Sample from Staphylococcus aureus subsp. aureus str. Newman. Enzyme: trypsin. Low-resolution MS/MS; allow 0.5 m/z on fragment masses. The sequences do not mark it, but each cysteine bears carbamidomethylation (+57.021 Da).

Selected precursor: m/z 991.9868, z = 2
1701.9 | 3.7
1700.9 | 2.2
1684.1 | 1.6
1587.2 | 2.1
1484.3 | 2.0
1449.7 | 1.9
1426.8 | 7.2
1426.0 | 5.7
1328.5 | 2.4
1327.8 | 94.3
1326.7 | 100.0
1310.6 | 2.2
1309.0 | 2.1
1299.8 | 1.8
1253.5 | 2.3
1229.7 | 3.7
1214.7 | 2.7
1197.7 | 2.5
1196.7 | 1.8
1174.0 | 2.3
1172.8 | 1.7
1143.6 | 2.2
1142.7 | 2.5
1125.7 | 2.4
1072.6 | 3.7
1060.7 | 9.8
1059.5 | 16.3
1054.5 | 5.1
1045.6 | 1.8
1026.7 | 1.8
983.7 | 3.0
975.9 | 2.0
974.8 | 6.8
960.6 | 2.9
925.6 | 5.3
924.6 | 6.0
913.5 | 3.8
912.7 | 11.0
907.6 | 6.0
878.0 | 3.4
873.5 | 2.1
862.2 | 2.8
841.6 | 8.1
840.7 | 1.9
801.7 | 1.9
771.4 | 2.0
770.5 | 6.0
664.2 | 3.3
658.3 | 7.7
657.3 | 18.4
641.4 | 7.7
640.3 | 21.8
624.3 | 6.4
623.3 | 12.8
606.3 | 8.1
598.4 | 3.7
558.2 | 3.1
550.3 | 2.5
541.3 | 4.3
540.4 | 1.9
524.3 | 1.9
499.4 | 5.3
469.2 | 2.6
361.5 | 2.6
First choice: NNNTNVPGIFAAGDVTDQK(+8) - very strong
Chemical formula: C77[13C]6H131N23[15N]2O31 | Monoisotopic mass: 1981.9585 Da | Mass error: +0.3 ppm | Taxon: Staphylococcus aureus | Precursor neutral mass: 1981.959 Da | Order taken from the database: N3-N5, G8-I9, G13-D14, T16-D17, Q18-K19
Identified fragments:
1701.9 | 3.7 "?"
1700.9 | 2.2 "b17"
1684.1 | 1.6 "?"
1587.2 | 2.1 "?"
1484.3 | 2.0 "?"
1449.7 | 1.9 "?"
1426.8 | 7.2 "?"
1426.0 | 5.7 "y14"
1328.5 | 2.4 "?"
1327.8 | 94.3 "y13 iso1"
1326.7 | 100.0 "y13"
1310.6 | 2.2 "?"
1309.0 | 2.1 "?"
1299.8 | 1.8 "?"
1253.5 | 2.3 "?"
1229.7 | 3.7 "y12"
1214.7 | 2.7 "?"
1197.7 | 2.5 "?"
1196.7 | 1.8 "b12-17"
1174.0 | 2.3 "?"
1172.8 | 1.7 "?"
1143.6 | 2.2 "b11 iso1"
1142.7 | 2.5 "b11"
1125.7 | 2.4 "b11-17"
1072.6 | 3.7 "?"
1060.7 | 9.8 "?"
1059.5 | 16.3 "y10"
1054.5 | 5.1 "b10-17"
1045.6 | 1.8 "?"
1026.7 | 1.8 "?"
983.7 | 3.0 "?"
975.9 | 2.0 "?"
974.8 | 6.8 "?"
960.6 | 2.9 "?"
925.6 | 5.3 "?"
924.6 | 6.0 "b9"
913.5 | 3.8 "?"
912.7 | 11.0 "y9"
907.6 | 6.0 "b9-17"
878.0 | 3.4 "y17^2"
873.5 | 2.1 "?"
862.2 | 2.8 "?"
841.6 | 8.1 "y8"
840.7 | 1.9 "?"
801.7 | 1.9 "?"
771.4 | 2.0 "y7 iso1"
770.5 | 6.0 "y7"
664.2 | 3.3 "?"
658.3 | 7.7 "b6 iso1"
657.3 | 18.4 "b6"
641.4 | 7.7 "b6-17 iso1"
640.3 | 21.8 "b6-17"
624.3 | 6.4 "?"
623.3 | 12.8 "?"
606.3 | 8.1 "y12-18^2"
598.4 | 3.7 "y5"
558.2 | 3.1 "b5"
550.3 | 2.5 "?"
541.3 | 4.3 "b5-17"
540.4 | 1.9 "b5-18"
524.3 | 1.9 "?"
499.4 | 5.3 "y4"
469.2 | 2.6 "?"
361.5 | 2.6 "?"